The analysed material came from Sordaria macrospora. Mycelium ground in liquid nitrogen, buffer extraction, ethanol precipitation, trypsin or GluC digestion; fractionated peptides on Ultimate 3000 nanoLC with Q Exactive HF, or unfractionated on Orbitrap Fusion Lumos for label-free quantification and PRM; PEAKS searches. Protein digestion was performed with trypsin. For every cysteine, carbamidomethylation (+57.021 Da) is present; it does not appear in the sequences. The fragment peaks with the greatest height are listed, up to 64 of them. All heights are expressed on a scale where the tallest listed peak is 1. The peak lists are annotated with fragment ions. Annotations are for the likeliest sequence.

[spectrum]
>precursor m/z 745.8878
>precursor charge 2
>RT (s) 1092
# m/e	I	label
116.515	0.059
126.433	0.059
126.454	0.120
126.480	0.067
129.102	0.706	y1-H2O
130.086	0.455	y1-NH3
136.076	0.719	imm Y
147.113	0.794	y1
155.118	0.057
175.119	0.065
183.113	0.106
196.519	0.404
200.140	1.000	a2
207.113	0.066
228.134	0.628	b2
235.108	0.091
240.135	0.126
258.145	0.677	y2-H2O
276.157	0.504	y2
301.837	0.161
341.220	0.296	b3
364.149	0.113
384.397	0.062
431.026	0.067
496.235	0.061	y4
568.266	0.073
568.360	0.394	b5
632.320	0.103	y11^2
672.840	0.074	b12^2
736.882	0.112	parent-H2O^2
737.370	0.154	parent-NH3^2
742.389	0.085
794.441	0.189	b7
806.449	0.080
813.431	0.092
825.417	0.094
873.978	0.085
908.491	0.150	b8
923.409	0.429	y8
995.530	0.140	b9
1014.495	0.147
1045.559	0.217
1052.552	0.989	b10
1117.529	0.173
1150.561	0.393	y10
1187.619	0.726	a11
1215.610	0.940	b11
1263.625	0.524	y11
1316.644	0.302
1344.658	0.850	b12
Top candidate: NLLARPENSGYEK
Confidence in the match: 90%
Lower-ranked matches: -
Elemental formula: C64H103N19O22
Calculated monoisotopic mass: 1489.7525 Da
Mass error: +5.7 ppm
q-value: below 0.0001
Stretches of unproven order: N1-L2, A4-R5, P6-E7